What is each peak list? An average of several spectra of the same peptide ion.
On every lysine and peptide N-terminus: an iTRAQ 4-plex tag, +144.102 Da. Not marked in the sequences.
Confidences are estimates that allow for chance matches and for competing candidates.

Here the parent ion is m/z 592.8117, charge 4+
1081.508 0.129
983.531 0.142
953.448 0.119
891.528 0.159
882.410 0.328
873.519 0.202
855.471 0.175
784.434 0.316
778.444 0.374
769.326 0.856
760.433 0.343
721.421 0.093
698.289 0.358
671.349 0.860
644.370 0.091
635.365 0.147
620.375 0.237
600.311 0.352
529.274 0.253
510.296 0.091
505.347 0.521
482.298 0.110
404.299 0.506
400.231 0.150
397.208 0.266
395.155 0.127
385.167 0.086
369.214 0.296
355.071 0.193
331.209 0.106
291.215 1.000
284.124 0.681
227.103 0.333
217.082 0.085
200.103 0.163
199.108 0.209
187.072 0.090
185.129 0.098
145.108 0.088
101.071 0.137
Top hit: SVS[Phospho]EAALAQPEGLLGTDTLK (strong, 95%)
Modified residues: phosphorylation on S3; Formula: C94[13C]6H171N24[15N]2O37P; Theoretical neutral mass: 2367.2178 Da; Organism: Mus musculus; Stretches of unproven order: S1-V2, S3-A5, P10-L13
Fragment annotation: immonium Q (101.07) | cleaved tag (145.11) | int. AL (185.13) | int. EG (187.07) | int. PE-CO (199.11) | int. AQ (200.10) | int. TD (217.08) | int. PE (227.10) | int. PEG (284.12) | y1+ (291.22) | b2+ (331.21) | int. PEGL (397.21) | b3-H3PO4+ (400.23) | y2+ (404.30) | y3+ (505.35) | int. PEGLL (510.30) | b4-H3PO4+ (529.27) | b5-H3PO4+ (600.31) | y4+ (620.38) | y11-H2O++ (635.37) | y11++ (644.37) | b6-H3PO4+ (671.35) | b5+ (698.29) | y5+ (721.42) | y6-H2O+ (760.43) | b6+ (769.33) | y6+ (778.44) | b7-H3PO4+ (784.43) | b8-H3PO4+ (855.47) | y7-H2O+ (873.52) | b7+ (882.41) | y7+ (891.53) | b8+ (953.45) | b9-H3PO4+ (983.53) | b9+ (1081.51)

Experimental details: This one is from Mus musculus. Fragmentation method: HCD.